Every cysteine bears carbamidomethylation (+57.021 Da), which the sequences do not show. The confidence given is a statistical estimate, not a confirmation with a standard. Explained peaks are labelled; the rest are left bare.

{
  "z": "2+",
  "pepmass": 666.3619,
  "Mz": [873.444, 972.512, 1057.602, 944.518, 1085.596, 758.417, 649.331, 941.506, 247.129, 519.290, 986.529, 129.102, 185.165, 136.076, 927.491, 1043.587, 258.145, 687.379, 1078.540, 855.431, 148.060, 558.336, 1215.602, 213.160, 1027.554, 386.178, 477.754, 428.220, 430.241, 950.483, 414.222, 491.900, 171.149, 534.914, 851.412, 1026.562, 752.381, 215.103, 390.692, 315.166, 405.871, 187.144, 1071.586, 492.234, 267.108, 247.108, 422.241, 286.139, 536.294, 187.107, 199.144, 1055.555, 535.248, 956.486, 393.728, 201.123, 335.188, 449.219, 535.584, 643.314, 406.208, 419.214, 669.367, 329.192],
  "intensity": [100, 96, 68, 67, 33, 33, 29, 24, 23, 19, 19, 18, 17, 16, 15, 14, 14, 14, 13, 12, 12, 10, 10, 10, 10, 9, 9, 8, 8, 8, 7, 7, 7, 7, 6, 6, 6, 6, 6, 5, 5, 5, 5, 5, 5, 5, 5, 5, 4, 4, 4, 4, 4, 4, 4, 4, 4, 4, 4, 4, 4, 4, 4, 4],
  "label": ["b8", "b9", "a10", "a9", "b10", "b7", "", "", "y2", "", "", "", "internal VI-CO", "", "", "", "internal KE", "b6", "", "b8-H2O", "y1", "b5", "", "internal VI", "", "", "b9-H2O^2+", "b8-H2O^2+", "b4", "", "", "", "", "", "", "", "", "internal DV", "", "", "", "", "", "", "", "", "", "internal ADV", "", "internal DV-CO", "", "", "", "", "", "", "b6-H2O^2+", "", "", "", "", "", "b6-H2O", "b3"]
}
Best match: TRATKEADVIVE
Certainty: high, 99%
Other candidates: none
Modifications: none
Chemical formula: C56H98N16O21
Calculated mass: 1330.7092 Da
Precursor error: +0.0 ppm
Taxon: Caenorhabditis elegans

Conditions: The sample under study is from Caenorhabditis elegans. Sample conditions: strain: syp-4::ha(ie29); gfp::cosa-1(meIs8); genotype: HA-tagged SYP-4, GFP-tagged COSA-1; material: meiotic nuclei from germline; time: young adult (48 hours after L1); medium: peptone-enriched nematode growth medium with E. coli OP50; treatment: bait: anti-HA antibody (SYP-4::HA); extract: anti-HA immunoprecipitation, in-gel digestion. Protein cleavage by chymotrypsin.